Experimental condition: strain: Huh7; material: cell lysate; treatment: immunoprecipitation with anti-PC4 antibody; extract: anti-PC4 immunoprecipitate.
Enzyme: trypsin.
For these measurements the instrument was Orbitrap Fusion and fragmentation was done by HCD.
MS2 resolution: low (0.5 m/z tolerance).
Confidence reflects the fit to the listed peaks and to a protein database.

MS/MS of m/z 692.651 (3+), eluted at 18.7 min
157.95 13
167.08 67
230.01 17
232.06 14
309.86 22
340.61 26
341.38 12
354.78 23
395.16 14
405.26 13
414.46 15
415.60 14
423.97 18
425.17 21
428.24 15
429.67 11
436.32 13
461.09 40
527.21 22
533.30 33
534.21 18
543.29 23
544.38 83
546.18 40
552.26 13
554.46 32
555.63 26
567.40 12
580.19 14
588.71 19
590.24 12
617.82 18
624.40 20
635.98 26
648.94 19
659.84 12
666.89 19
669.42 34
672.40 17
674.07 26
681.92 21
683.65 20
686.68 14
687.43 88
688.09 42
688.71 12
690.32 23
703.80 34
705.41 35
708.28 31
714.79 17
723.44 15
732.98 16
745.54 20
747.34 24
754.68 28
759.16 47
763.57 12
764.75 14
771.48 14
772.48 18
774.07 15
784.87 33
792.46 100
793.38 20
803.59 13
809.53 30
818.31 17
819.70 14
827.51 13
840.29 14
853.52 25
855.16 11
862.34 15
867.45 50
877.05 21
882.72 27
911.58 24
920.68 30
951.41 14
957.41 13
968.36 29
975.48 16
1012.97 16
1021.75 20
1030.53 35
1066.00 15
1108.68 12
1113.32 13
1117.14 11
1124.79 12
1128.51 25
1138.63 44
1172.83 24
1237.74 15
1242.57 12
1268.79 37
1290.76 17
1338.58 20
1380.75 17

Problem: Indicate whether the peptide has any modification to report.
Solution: Yes, it has carbamidomethylation on C4.

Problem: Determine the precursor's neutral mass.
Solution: Take the m/z, subtract 1.00728, multiply what remains by 3, and you get 2074.931 Da.

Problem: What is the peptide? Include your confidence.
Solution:
  NRLC[+57.0215]PPDDSTKSGDSAAER (prob. 99%)

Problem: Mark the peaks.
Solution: y9++ at 461.09, y5 at 533.30, b4 at 544.38, b5-NH3 at 624.40, y7 at 705.41, b14-H2O++ at 763.57, b14++ at 772.48, y8 at 792.46, y8 M+1 at 793.38, b7 at 853.52, y9 at 920.68, b18++ or b8-NH3 at 951.41, y11 at 1108.68, b10-H2O at 1138.63, y13 at 1338.58

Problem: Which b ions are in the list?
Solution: b4, b7 and b14.

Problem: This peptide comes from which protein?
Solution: Regulator of nonsense transcripts 3B (UPF3B, Q9BZI7), residues 450 to 468.

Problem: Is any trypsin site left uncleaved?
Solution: 2, on the C-terminal side of R2 and K11.

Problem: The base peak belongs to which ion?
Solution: Ion y8 is the peak at m/z 792.46: the last 8 residues (SGDSAAER), charge 1+.